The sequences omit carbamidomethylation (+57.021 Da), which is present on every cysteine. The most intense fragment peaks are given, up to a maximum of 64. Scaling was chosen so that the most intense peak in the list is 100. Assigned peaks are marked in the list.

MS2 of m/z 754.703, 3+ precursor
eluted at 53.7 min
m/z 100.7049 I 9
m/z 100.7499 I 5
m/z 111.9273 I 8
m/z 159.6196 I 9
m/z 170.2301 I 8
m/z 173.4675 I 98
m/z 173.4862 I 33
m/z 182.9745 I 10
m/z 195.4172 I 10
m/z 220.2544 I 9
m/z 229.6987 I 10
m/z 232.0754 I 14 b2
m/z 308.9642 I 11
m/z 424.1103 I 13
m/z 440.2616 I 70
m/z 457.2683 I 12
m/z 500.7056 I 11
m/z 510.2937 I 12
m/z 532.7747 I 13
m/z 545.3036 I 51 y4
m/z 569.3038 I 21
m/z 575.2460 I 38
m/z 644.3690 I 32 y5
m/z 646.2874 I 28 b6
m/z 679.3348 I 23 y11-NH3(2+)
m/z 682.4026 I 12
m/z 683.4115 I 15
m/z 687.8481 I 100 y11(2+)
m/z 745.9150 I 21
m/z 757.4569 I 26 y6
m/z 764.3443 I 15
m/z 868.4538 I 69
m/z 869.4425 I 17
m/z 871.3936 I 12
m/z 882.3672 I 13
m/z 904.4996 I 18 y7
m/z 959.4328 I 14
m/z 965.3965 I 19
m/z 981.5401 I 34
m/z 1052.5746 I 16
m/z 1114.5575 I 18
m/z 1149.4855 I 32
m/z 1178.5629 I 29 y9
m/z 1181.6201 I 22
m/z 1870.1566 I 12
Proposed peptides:
1. ACLDSVIEPVNCM(+15.99)LVELQR, almost certain, 99%
Mods: oxidation on M13
Chemical formula: C94H160N26O32S3
Explained intensity: 30%
Cleavages seen: 8 of 18
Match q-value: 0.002
Protein: Reticulon-like protein (rtn1, B6JZ25)
Peptide ends: one end was not made by the enzyme

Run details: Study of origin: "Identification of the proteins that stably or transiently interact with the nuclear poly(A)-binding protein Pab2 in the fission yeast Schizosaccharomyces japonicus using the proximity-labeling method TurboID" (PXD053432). The biological source of the sample is Schizosaccharomyces japonicus. Sample conditions: material: vegetative cells; genotype: Pab2-TurboID fusion; treatment: bait: Pab2-TurboID proximity labeling; extract: streptavidin enrichment of biotinylated proteins. The enzyme used for digestion was trypsin. Precursors were fragmented using HCD; instrument: Orbitrap Fusion.